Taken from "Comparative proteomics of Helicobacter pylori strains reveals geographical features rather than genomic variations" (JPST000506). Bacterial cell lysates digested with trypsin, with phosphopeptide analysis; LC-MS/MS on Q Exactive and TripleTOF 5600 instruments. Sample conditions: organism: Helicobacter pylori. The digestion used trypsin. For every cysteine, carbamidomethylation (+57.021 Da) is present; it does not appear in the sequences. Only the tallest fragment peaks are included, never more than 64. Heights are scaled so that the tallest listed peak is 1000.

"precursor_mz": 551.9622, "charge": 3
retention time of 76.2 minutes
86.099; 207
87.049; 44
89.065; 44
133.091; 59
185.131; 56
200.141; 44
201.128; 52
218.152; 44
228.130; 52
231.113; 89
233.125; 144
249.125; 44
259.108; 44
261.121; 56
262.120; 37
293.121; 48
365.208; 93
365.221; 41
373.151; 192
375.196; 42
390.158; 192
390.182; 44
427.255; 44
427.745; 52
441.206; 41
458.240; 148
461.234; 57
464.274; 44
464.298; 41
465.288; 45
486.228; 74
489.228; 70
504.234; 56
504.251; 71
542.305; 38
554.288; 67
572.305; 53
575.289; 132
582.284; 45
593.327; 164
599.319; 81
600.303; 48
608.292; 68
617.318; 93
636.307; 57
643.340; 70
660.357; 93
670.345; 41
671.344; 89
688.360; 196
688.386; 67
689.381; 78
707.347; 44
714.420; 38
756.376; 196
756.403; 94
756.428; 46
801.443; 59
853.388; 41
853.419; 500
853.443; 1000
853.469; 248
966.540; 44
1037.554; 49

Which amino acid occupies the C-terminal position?
Residue: lysine (K).

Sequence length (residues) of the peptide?
14 residues in total.

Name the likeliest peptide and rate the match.
EFNILALPYEVFAK 99%

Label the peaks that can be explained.
218.152 is y2, 249.125 is a2, 259.108 is b2-H2O, 261.121 is int PY, 262.120 is int FN, 365.221 is y3, 373.151 is b3-H2O, 486.228 is b4-H2O, 504.251 is b4, 593.327 is y5, 599.319 is b5-H2O, 600.303 is b5-NH3, 617.318 is b5, 670.345 is b6-H2O, 671.344 is b6-NH3, 688.360 is b6, 689.381 is y12++, 756.403 is y6, 801.443 is b7, 853.443 is y7, 966.540 is y8, 1037.554 is y9

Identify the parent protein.
DUF1882 domain-containing protein (DB721_00815, A0A1A9H603, Helicobacter pylori), residues 157 to 170; the same sequence is also encoded elsewhere (other genes: 25).